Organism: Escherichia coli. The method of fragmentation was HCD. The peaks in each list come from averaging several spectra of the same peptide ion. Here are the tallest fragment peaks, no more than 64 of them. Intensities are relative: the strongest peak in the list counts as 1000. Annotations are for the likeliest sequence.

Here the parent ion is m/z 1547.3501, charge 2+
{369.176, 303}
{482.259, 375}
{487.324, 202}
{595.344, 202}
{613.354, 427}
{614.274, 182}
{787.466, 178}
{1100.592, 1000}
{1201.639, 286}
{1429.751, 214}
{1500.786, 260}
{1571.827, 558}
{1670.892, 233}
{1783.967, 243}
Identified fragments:
ion	m/z
y4	487.32
y7 +TAQ	787.47
y10 +PSE	1100.59
y11 +T	1201.64
y13 +DL	1429.75
y14 +A	1500.79
y15 +A	1571.83
y16 +V	1670.89
y17 +L	1783.97
b6	613.35
b6-H2O	595.34
internal PSETAQ	614.27
What it could be:
1) IIDLSAIQDEVILVAADLTPSETAQLNLK	probable
Explained intensity: 85%
Cleavages seen: 10 of 28
Protein: Phosphoenolpyruvate-protein phosphotransferase (ptsI, P08839)
Position in protein: 146-174